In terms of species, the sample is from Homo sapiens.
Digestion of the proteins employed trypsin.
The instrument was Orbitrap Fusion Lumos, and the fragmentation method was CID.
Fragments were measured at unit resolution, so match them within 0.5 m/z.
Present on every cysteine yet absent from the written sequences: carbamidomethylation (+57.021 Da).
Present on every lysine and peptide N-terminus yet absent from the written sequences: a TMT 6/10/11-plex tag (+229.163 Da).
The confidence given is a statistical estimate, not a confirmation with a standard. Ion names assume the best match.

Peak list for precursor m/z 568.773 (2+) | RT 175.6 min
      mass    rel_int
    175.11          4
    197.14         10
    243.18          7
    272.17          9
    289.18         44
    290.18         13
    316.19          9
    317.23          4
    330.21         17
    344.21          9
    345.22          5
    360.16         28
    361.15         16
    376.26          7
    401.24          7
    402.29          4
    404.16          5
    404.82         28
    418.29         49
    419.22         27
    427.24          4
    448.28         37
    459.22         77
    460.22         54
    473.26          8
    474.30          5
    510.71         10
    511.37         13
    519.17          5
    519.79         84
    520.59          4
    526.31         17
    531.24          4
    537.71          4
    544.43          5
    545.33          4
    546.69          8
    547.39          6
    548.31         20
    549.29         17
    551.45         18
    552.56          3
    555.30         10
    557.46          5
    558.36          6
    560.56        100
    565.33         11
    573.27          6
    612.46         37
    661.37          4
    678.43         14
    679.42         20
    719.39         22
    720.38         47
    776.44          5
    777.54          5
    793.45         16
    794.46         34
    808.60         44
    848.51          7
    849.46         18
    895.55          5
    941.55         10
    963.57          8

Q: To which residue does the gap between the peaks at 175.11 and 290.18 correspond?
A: The residue matching the gap of 115.07 is aspartate (D), residue mass 115.03.

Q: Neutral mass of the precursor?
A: Neutral mass = 2 × (m/z − 1.00728) = 1135.531 Da.

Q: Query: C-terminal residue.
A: R = arginine.

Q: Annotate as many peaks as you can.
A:
175.11,y_1
290.18,y_2
360.16,y_5++
776.44,y_6
272.17,y_2-H2O
418.29,y_3 or b_2
719.39,y_5 or b_4

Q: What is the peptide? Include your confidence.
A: MGDWQDR - 0.90